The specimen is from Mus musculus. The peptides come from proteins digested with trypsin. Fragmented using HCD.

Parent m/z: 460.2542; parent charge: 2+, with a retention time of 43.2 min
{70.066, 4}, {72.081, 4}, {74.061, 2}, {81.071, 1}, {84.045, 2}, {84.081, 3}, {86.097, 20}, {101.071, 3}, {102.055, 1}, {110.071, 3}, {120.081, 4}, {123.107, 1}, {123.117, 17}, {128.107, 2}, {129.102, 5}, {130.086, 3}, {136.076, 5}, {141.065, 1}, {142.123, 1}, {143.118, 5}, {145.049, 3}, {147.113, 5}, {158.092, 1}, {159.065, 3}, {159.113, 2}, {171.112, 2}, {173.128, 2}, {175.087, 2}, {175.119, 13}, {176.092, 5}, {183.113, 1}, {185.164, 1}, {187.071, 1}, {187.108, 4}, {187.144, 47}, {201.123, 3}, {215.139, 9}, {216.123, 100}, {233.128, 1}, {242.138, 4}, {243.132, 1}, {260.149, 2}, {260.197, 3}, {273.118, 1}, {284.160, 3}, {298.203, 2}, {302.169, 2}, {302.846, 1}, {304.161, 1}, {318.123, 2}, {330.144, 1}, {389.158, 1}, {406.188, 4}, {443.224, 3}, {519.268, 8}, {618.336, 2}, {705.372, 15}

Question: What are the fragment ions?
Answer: 72.081 = imm. V, 74.061 = a1, 86.097 = imm. L/I, 158.092 = y1-NH3, 175.119 = y1, 187.144 = a2, 215.139 = b2, 284.160 = b3-H2O, 302.169 = b3, 318.123 = y2-NH3, 389.158 = y3-NH3, 406.188 = y3, 519.268 = y4, 618.336 = y5, 705.372 = y6

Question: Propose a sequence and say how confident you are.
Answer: TLSVLAC(+57.02)R
How sure: almost certain

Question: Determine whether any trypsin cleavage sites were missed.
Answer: It has none.

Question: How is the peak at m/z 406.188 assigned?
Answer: Ion y3 is the peak at m/z 406.188: the last 3 residues (ACR), charge 1+.